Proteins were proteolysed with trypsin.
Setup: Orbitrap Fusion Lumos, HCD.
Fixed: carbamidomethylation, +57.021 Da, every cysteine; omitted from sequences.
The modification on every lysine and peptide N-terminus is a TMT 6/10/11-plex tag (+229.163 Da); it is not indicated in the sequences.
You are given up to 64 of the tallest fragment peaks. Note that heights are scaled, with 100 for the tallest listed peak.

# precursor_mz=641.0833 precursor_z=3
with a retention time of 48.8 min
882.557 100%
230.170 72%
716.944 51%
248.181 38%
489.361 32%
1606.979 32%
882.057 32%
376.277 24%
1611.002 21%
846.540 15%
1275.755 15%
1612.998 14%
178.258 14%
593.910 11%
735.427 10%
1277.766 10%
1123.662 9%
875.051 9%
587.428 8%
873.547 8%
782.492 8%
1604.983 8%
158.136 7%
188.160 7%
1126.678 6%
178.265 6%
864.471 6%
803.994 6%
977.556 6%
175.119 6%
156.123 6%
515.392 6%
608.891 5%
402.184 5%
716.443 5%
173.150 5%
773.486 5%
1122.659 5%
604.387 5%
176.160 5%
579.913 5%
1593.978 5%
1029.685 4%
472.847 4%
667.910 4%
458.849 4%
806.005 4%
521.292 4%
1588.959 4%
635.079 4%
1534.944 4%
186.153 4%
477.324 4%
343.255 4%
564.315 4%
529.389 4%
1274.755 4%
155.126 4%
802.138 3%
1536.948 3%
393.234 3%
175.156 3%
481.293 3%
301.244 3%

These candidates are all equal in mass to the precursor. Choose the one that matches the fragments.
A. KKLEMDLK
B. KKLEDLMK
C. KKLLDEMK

Answer: A

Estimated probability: 99%
Fragment ions: y1 +K 376.28 | y2 +L 489.36 | y3 +D 604.39 | y4 +M 735.43 | y5 +E 864.47 | y6 +L 977.56 | y7^2+ +K 667.91 | b1 +K 587.43 | b2^2+ +K 472.85 | b3^2+ +L 529.39 | b4^2+ +E 593.91 | b6^2+ +MD 716.94 | b7^2+ +L 773.49 | precursor-18^3+ 635.08 | tag ion 230.17